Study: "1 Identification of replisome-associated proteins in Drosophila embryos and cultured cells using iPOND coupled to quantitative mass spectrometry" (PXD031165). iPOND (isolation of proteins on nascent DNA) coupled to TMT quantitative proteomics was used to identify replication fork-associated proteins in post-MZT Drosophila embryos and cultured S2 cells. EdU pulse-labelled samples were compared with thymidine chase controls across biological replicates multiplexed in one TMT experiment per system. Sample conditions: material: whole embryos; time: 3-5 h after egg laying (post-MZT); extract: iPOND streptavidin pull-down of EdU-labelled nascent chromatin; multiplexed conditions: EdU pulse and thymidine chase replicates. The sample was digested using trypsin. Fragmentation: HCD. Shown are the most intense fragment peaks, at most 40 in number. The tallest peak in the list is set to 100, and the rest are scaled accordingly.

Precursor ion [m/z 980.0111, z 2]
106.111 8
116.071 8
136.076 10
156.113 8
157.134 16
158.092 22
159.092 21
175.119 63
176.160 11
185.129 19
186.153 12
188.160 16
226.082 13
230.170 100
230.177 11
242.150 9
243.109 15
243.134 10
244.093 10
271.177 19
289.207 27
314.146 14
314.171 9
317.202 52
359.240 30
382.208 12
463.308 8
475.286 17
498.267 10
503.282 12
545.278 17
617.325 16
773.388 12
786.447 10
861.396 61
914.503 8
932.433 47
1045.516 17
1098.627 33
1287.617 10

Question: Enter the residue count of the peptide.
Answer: 15 amino acid residues.

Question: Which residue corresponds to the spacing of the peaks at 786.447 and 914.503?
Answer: That is a gap of 128.056, so it matches glutamine (Q) (residue mass 128.059).

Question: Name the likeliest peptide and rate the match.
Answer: [TMT6plex]-SWNEDALQNALEALR (0.99)

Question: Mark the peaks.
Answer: 175.119 (y1), 359.240 (y3), 786.447 (y7), 914.503 (y8), 1098.627 (y10), 317.202 (b1), 503.282 (b2), 617.325 (b3), 861.396 (b5), 932.433 (b6), 1045.516 (b7), 1287.617 (b9), 158.092 (y1-NH3), 271.177 (y2-NH3), 289.207 (a1), 475.286 (a2), 157.134 (AL-CO internal), 185.129 (AL internal), 226.082 (NE-H2O internal), 242.150 (LQ internal), 243.109 (QN internal), 243.134 (LE internal), 244.093 (NE internal), 314.146 (QNA internal), 314.171 (ALE internal), 159.092 (imm. W), 230.170 (tag ion)

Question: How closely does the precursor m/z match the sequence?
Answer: The error is +0.8 ppm relative to the theoretical m/z of 980.0103.

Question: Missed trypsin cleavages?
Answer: Count: 0.